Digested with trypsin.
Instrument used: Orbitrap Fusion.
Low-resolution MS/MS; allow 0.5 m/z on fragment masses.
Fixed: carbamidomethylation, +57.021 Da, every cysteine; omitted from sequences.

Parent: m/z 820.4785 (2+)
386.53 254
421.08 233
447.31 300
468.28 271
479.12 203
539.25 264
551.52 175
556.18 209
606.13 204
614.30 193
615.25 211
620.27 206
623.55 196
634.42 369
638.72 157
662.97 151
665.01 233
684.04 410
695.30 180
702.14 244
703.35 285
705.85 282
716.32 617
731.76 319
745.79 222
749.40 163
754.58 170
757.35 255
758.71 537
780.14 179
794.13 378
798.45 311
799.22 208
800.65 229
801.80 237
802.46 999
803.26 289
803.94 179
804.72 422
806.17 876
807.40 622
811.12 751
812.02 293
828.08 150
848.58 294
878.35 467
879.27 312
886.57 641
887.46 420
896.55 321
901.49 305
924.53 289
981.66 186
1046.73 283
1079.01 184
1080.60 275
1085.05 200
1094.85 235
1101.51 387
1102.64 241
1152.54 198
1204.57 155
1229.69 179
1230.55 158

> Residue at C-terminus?
It is arginine (R).

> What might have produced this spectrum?
1. IVVVGAGSAGIGVLNSAR (0.99)

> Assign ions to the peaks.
[(447.31, "y4"), (468.28, "b5"), (539.25, "b6"), (551.52, "y12++"), (615.25, "y14++"), (665.01, "y15++"), (716.32, "y7"), (754.58, "b9"), (886.57, "y9"), (887.46, "y9 isotope"), (924.53, "b11"), (981.66, "b12"), (1080.60, "b13"), (1101.51, "y12"), (1102.64, "y12 isotope"), (1229.69, "y14"), (1230.55, "y14 isotope")]

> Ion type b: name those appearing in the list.
b5, b6, b9, b11, b12 and b13.

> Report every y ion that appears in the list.
y4, y7, y9, y12, y14 and y15.

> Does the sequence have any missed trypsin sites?
It has none.